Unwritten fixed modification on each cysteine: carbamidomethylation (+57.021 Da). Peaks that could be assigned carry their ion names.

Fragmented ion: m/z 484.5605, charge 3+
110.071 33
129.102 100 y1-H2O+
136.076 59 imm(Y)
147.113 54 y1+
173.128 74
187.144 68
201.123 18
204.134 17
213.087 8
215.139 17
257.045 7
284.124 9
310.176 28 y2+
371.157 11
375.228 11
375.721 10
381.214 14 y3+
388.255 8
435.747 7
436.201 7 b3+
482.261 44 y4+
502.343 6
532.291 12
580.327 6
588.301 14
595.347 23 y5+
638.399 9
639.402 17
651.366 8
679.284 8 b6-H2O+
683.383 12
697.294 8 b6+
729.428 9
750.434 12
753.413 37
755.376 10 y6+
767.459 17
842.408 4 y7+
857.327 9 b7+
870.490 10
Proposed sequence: KFCSSSCITAYK - firm, 99%
Calculated monoisotopic mass: 1450.6585 Da; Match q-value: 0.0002; Source protein: Zinc finger MYM-type protein 4 (ZMYM4, Q5VZL5); Location: 511-522

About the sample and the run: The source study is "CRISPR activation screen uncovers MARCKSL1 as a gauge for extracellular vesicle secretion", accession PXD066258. The sample was sourced from Homo sapiens. TurboID streptavidin pull-down gel bands; reduction, alkylation, in-gel trypsin digestion. Proteolysis was carried out with trypsin. Peptide fragmentation: HCD.